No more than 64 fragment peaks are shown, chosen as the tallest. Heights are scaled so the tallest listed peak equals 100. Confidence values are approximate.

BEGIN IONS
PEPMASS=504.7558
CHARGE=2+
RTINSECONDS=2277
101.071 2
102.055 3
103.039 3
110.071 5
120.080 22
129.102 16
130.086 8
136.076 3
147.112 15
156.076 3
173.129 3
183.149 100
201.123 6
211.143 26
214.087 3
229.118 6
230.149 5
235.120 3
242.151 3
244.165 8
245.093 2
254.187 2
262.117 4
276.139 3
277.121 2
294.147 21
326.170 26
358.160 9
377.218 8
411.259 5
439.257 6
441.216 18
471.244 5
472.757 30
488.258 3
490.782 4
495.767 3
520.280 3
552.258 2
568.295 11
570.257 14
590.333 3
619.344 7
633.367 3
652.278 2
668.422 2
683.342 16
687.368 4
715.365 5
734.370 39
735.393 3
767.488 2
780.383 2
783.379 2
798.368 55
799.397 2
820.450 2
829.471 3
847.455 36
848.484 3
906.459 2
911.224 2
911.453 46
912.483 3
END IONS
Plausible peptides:
  PLDIEFM(+15.99)K - highly likely, 90%
  PLDLEFM(+15.99)K - less likely, 10%
Modified residues: oxidation on M7; Formula: C46H73N9O14S; Theoretical neutral mass: 1007.4998 Da; Intensity explained: 86%; Cleavages seen: 7 of 7; Observed mass: 1007.497 Da; Order taken from the database: none
Identified fragments (best match):
E immonium: 102.06
F immonium: 120.08
y1-18: 129.10
y1-17: 130.09
y1: 147.11
a2: 183.15
int(LD-28): 201.12
b2: 211.14
int(LD): 229.12
y2-64: 230.15
y2-18: 276.14
y2-17: 277.12
y2: 294.15
b3: 326.17
int(DIE): 358.16
y3-64: 377.22
a4: 411.26
b4: 439.26
y3: 441.22
int(LDIE): 471.24
precursor-64^2: 472.76
b5: 568.30
y4: 570.26
y5-64: 619.34
y5: 683.34
a6: 687.37
b6: 715.37
y6-64: 734.37
y6: 798.37
y7-64: 847.46
y7: 911.45

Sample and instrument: This sample is of Homo sapiens origin. The digest was prepared with trypsin. Peptide fragmentation: HCD.